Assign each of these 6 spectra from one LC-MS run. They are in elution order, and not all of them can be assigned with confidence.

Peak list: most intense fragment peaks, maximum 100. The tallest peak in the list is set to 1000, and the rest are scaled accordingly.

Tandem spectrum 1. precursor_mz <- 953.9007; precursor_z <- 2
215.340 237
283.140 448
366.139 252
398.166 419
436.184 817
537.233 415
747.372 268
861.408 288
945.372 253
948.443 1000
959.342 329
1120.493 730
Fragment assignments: y3 at 436.184, y4 at 537.233, y6 at 747.372, y8 at 861.408, y9 at 948.443, y11 at 1120.493, b3 at 283.140, b4 at 398.166, b9 at 959.342
Leading candidate: PGQDTC(cam)QGDSGGPLTC(cam)EK
Certainty: good, 90%
Mods: carbamidomethylation on C6 and carbamidomethylation on C16
Monoisotopic mass: 1905.7833 Da
Precursor mass error: +1.9 ppm
Bonds covered: 8 of 17

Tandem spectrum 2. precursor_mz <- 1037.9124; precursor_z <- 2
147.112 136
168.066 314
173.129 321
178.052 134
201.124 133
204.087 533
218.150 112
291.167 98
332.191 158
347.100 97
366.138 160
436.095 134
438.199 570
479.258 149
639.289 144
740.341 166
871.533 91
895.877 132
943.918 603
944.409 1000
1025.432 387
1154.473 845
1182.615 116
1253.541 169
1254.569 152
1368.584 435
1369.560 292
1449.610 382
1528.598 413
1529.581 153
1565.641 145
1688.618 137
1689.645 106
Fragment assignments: y1 at 147.112, y2 at 218.150, y3 at 332.191, y4 at 479.258, y5 at 639.289, y6 at 740.341, y9 at 1025.432, y10 at 1154.473, y11 at 1253.541, y13 at 1528.598, y14 at 1688.618, b2 at 201.124, a2 at 173.129, internal GEC(cam) at 347.100, internal C(cam)C(cam)D at 436.095
Leading candidate: SLGEC(cam)C(cam)DVED(-h2o)STTC(cam)FNAK
Certainty: tentative, 40%
Lower-ranked matches: SLGEC(cam)C(cam)DVEDST(-h2o)TC(cam)FNAK, speculative, 25%; SLGEC(cam)C(cam)DVEDS(-h2o)TTC(cam)FNAK, speculative, 20%

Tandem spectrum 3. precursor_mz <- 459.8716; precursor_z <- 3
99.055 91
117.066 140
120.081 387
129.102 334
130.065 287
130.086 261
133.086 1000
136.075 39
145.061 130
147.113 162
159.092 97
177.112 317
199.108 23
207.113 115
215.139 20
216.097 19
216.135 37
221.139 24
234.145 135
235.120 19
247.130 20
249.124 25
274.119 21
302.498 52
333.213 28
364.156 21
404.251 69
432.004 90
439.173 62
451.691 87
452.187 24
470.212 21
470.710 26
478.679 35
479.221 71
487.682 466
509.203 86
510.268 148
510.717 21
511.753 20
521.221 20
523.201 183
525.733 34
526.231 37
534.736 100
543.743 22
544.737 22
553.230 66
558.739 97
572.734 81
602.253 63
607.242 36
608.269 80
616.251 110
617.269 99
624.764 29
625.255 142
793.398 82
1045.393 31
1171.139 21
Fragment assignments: y1 at 147.113, y2 at 234.145, y3 at 333.213, y4 at 404.251, y9^2 at 479.221, y10^2 at 543.743, b2 at 145.061, b10 at 1045.393, y1-H2O at 129.102, y1-NH3 at 130.086, y2-H2O at 216.135, y9-H2O^2 at 470.212, y9-NH3^2 at 470.710, y10-H2O^2 at 534.736, y11-H2O^2 at 608.269, b3-H2O at 274.119, a2 at 117.066, imm(F) at 120.081
Leading candidate: GSFEFPVGDAVSK with a calcium ion in place of two protons (+37.947 Da) (unlocalised)
Certainty: good, 90%

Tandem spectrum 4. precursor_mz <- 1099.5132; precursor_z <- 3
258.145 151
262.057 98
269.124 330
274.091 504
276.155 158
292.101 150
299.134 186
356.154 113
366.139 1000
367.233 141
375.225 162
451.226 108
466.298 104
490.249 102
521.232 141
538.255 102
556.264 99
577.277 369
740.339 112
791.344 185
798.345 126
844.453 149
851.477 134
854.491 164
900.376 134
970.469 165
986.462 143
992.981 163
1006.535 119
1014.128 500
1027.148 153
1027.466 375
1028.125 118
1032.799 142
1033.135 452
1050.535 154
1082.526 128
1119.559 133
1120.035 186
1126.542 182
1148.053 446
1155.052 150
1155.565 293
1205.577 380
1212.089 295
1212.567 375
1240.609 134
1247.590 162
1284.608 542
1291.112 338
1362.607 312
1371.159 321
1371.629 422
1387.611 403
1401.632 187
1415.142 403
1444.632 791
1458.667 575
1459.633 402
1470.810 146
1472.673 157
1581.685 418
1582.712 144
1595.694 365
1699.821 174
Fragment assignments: y2 at 276.155, y3 at 375.225, y4 at 490.249, y5 at 577.277, y6 at 740.339, y11 at 1401.632, y12 at 1458.667, y13 at 1595.694, y16^2 at 992.981, y19^2 at 1126.542, y20^2 at 1155.052, y21^2 at 1212.089, y22^2 at 1247.590, y23^2 at 1291.112, y24^2 at 1371.159, b3 at 258.145, b6 at 556.264, y24-NH3^2 at 1362.607, b5-H2O at 451.226, b6-H2O at 538.255, internal GPN at 269.124, internal PNS at 299.134, internal GPNS at 356.154
Leading candidate: SLGPNSC(cam)SANGPGLYLIHGPNLYC(pam)YSDVEK
Certainty: fair, 70%

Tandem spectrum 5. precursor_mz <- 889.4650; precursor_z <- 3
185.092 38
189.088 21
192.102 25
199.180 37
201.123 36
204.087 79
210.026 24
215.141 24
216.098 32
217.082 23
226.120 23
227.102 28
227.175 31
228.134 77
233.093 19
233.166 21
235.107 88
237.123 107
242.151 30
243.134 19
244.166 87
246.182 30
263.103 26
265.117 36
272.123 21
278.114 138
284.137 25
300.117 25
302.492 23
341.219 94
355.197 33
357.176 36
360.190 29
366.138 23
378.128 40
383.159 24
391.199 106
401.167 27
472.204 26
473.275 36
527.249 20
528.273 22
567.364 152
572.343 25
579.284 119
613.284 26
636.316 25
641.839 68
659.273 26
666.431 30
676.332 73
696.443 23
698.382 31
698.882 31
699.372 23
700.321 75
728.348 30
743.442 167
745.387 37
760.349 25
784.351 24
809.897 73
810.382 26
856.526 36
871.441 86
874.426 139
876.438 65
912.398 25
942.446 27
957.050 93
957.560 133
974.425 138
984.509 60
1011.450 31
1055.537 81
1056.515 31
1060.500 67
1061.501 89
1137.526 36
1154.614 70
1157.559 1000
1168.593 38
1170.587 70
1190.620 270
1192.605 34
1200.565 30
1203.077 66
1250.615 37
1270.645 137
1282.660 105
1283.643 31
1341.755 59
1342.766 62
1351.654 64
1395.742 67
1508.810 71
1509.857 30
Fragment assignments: y2 at 246.182, y6 at 745.387, y7 at 874.426, y8 at 1060.500, y9 at 1157.559, y9^2 at 579.284, y10 at 1270.645, b2 at 185.092, b3 at 272.123, b4 at 401.167, b5 at 472.204, b7 at 700.321, b9 at 942.446, b10 at 1055.537, b10^2 at 528.273, b11 at 1154.614, b12 at 1282.660, b12^2 at 641.839, b13 at 1395.742, b13^2 at 698.382, b14 at 1508.810, y6-NH3 at 728.348, b4-H2O at 383.159, internal IVQ at 341.219, internal EQV at 357.176, internal PSQ(deam)ADI at 613.284, b13^2 iso1 at 698.882, y8 iso1 at 1061.501
Leading candidate: SPSQ(deam)ADINKIVQILPWEQNEQVK picked at isotope +1
Certainty: good, 90%
Mods: deamidation on Q4
Monoisotopic mass: 2664.3759 Da
Bonds covered: 15 of 22

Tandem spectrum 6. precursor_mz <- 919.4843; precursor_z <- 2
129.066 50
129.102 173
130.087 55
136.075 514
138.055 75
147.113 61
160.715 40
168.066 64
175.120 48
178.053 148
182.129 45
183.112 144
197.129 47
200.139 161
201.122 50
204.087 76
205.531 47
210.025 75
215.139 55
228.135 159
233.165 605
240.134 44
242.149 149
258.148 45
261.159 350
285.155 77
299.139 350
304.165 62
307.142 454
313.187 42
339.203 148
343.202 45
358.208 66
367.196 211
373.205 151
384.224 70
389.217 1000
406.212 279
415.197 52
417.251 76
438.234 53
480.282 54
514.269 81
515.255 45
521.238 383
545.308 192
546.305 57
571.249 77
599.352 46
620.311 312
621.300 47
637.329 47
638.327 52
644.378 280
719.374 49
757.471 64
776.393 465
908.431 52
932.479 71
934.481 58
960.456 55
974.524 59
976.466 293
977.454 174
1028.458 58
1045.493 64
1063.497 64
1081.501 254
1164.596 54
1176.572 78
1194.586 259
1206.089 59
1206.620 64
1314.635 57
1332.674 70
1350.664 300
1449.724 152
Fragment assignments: y1 at 147.113, y2 at 307.142, y3 at 406.212, y4 at 521.238, y5 at 620.311, y6 at 719.374, y7 at 776.393, y9 at 1081.501, y10 at 1194.586, y12 at 1350.664, y13 at 1449.724, b2 at 261.159, b3 at 389.217, b5 at 545.308, b6 at 644.378, b7 at 757.471, y1-H2O at 129.102, y1-NH3 at 130.087, y8-H2O at 976.466, y8-NH3 at 977.454, y9-H2O at 1063.497, y10-H2O at 1176.572, y11-H2O^2 at 638.327, y12-H2O at 1332.674, a2 at 233.165, internal IS-H2O at 183.112, internal QV-CO at 200.139, internal IS at 201.122, internal QV at 228.135, internal IQ at 242.149, internal QVG at 285.155, internal QVGV at 384.224
Leading candidate: FIQVGVISW(diox)GVVDVC(cam)K
Certainty: good, 90%
Mods: dioxidation on W9 and carbamidomethylation on C15
Monoisotopic mass: 1836.9444 Da
Precursor mass error: +5.2 ppm
Bonds covered: 13 of 15

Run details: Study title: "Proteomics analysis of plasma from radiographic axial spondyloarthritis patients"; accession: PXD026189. The sample derives from Homo sapiens. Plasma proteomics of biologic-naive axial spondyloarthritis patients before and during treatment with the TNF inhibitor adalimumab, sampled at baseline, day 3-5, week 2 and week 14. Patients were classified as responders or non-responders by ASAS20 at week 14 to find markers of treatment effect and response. Experimental condition: material: depleted plasma; time: baseline; treatment: none (pre-treatment); clinical group: axial spondyloarthritis, responder. Proteins were proteolysed with trypsin. Mass spectrometer used: Q Exactive HF.